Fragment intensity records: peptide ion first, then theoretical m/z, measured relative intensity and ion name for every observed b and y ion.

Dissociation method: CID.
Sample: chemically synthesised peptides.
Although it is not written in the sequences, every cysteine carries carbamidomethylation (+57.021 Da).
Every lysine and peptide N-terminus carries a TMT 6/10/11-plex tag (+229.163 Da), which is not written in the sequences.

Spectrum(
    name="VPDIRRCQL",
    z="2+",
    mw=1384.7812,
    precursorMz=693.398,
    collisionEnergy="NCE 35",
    x=[329.239,366.700,420.191,423.242,426.291,483.806,529.282,541.318,563.821,576.292,627.851,654.402,732.393,810.503,845.477,960.504,966.605,1057.557],
    intensity=[32,4,1,23,2,8,28,100,6,9,51,4,7,5,69,1,2,19],
    assignment=["b1","y5²⁺","y3","y6²⁺","b2","b6²⁺","y8²⁺","b3","b7²⁺","y4","b8²⁺","b4","y5","b5","y6","y7","b6","y8"]
)

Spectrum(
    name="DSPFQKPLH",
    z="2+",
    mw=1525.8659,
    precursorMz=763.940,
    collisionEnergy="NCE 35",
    x=[345.197,366.214,432.229,499.803,548.329,581.337,591.845,629.863,676.350,686.405,723.471,804.409,851.530,998.598,1095.651,1161.667,1182.683,1371.804],
    intensity=[22,7,11,2,2,32,9,11,11,100,16,10,4,3,17,18,21,15],
    assignment=["b1","y3","b2","y6²⁺","y7²⁺","b6²⁺","y8²⁺","b7²⁺","b4","b8²⁺","y4","b5","y5","y6","y7","b6","y8","b8"]
)

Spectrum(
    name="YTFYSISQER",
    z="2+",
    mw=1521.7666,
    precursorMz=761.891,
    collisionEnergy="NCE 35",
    x=[304.162,393.234,432.220,494.281,519.252,632.336,641.350,719.368,804.413,882.432,891.445,1004.529,1029.500,1091.561,1130.548,1219.620,1348.662],
    intensity=[2,35,4,27,16,10,35,41,43,43,54,35,48,23,100,11,39],
    assignment=["y2","b1","y3","b2","y4","y5","b3","y6","b4","y7","b5","b6","y8","b7","y9","b8","b9"]
)

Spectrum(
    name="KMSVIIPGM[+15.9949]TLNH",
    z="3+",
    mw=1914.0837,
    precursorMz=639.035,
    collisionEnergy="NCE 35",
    x=[270.120,294.218,359.738,383.204,393.184,403.254,452.788,484.251,506.268,509.330,555.802,565.872,587.428,599.318,614.399,631.287,642.909,688.308,716.427,718.469,766.951,785.361,805.501,823.493,880.514,898.445,904.569,1011.529,1017.653,1110.598,1130.737],
    intensity=[11,3,3,2,4,14,22,3,1,77,2,100,6,3,6,4,4,3,15,4,34,34,2,25,55,4,4,4,10,1,49],
    assignment=["y2","b1²⁺","b2²⁺","y3","y7²⁺","b3²⁺","b4²⁺","y4","y9²⁺","b5²⁺","y10²⁺","b6²⁺","b1","y11²⁺","b7²⁺","y5","b8²⁺","y6","b9²⁺","b2","b10²⁺","y7","b3","b11²⁺","b12²⁺","y8","b4","y9","b5","y10","b6"]
)

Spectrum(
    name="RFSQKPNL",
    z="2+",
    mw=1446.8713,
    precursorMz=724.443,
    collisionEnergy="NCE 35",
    x=[343.198,386.271,531.811,533.340,553.348,601.874,620.372,658.896,700.456,748.430,828.514,915.546,1062.615,1105.688,1202.741],
    intensity=[3,9,2,3,30,6,9,100,10,5,3,6,20,8,1],
    assignment=["y3","b1","y7²⁺","b2","b5²⁺","b6²⁺","b3","b7²⁺","y4","b4","y5","y6","y7","b5","b6"]
)

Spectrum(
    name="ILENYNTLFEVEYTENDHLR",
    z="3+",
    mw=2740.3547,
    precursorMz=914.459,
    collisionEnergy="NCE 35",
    x=[288.203,343.254,392.191,425.262,442.715,456.338,524.246,540.289,585.381,588.768,638.302,654.332,699.424,702.823,776.357,783.374,832.899,862.487,883.423,884.422,940.445,976.530,1047.485,1077.578,1078.998,1143.519,1176.528,1190.662,1200.061,1227.587,1275.596,1284.129,1337.730,1404.639,1466.773,1551.707,1565.841,1664.792,1694.884],
    intensity=[4,13,1,26,4,16,13,20,17,4,19,33,37,7,26,60,10,51,43,97,6,33,100,54,31,6,89,80,10,23,41,13,21,24,16,19,9,1,7],
    assignment=["y2","b1","y6²⁺","y3","y7²⁺","b2","y8²⁺","y4","b3","y9²⁺","y10²⁺","y5","b4","y11²⁺","y12²⁺","y6","y13²⁺","b5","y14²⁺","y7","y15²⁺","b6","y8","b7","y17²⁺","y18²⁺","y9","b8","y19²⁺","b18²⁺","y10","b19²⁺","b9","y11","b10","y12","b11","y13","b12"]
)

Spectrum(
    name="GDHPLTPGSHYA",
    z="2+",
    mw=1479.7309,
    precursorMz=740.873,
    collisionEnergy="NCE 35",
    x=[253.118,287.192,390.177,402.219,425.735,477.209,502.772,534.231,539.278,540.267,546.288,614.817,631.283,636.330,696.349,749.414,845.415,850.462,942.468,947.515,1004.536,1079.527,1091.568,1228.627],
    intensity=[1,2,9,47,4,3,3,4,41,9,4,43,100,4,82,19,2,60,23,1,6,18,10,1],
    assignment=["y2","b1","y3","b2","b6²⁺","y4","b8²⁺","y5","b3","y10²⁺","b9²⁺","b10²⁺","y6","b4","b11²⁺","b5","y8","b6","y9","b7","b8","y10","b9","b10"]
)

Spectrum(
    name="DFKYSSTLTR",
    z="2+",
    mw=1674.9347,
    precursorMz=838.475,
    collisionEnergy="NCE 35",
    x=[345.197,550.313,577.330,592.845,593.829,644.353,664.362,666.380,700.895,751.419,827.426,849.523,1012.587,1099.619,1184.684,1287.698,1331.752,1400.783,1501.830],
    intensity=[4,1,2,2,2,8,3,100,9,9,3,3,2,2,3,1,5,2,6],
    assignment=["b1","b5²⁺","y5","y8²⁺","b6²⁺","b7²⁺","y6","y9²⁺","b8²⁺","b9²⁺","y7","b3","b4","b5","y8","b7","y9","b8","b9"]
)

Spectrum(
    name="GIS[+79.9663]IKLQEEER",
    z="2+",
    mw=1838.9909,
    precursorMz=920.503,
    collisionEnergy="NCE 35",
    x=[287.192,304.162,345.656,400.276,402.198,433.204,519.312,562.247,567.274,575.854,580.827,637.369,680.358,690.305,704.404,720.868,768.926,777.411,803.389,833.447,1037.616,1150.700,1160.647,1273.731,1278.759,1407.801,1440.730,1536.844,1553.814,1665.886],
    intensity=[17,38,20,60,4,40,1,26,7,11,5,9,10,54,25,26,19,11,83,32,26,27,98,100,22,36,17,31,5,50],
    assignment=["b1","y2","y5²⁺","b2","y6²⁺","y3","b5²⁺","y4","b3","b6²⁺","y7²⁺","y8²⁺","b4","y5","b8²⁺","y9²⁺","b9²⁺","y10²⁺","y6","b10²⁺","b5","b6","y7","y8","b7","b8","y9","b9","y10","b10"]
)